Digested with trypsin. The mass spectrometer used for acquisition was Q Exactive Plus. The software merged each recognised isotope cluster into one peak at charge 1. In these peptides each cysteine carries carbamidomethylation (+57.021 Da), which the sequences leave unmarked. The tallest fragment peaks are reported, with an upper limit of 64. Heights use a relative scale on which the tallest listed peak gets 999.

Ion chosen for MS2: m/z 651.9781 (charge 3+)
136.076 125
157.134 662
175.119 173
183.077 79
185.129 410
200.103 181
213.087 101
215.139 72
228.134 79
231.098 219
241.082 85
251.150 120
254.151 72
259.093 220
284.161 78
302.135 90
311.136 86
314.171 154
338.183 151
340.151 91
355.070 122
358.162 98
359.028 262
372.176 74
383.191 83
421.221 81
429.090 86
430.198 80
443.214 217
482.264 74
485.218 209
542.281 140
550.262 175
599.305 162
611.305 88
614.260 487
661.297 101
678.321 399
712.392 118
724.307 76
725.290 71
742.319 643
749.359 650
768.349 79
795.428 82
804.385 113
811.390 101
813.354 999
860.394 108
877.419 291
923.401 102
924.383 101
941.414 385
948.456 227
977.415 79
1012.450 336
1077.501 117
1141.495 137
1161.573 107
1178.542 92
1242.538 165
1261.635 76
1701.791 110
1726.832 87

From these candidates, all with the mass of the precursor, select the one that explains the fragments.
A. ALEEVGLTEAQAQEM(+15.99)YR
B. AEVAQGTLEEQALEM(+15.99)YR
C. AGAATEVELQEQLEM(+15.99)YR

Result: A, ALEEVGLTEAQAQEM(+15.99)YR. Match counts for b and y ions: 17 for A, 5 for B and 5 for C.

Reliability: 99%
Marked peaks:
m/z 136.076: imm. Y
m/z 157.134: a2
m/z 175.119: y1
m/z 185.129: b2
m/z 200.103: int. AQ
m/z 213.087: int. TE-H2O
m/z 215.139: int. LT
m/z 231.098: int. TE
m/z 241.082: int. EE-H2O
m/z 259.093: int. EE
m/z 302.135: int. TEA
m/z 314.171: b3
m/z 338.183: y2
m/z 340.151: int. EEV-H2O
m/z 358.162: int. EEV
m/z 372.176: int. LEE
m/z 421.221: y3-CH4SO
m/z 443.214: b4
m/z 485.218: y3
m/z 542.281: b5
m/z 550.262: y4-CH4SO
m/z 599.305: b6
m/z 614.260: y4
m/z 678.321: y11^2+
m/z 712.392: b7
m/z 724.307: y5-H2O
m/z 725.290: y5-NH3
m/z 742.319: y5
m/z 749.359: y6-CH4SO
m/z 795.428: b8-H2O
m/z 813.354: y6
m/z 877.419: y7-CH4SO
m/z 923.401: y7-H2O
m/z 924.383: y7-NH3
m/z 941.414: y7
m/z 948.456: y8-CH4SO
m/z 1012.450: y8
m/z 1077.501: y9-CH4SO
m/z 1141.495: y9
m/z 1178.542: y10-CH4SO
m/z 1242.538: y10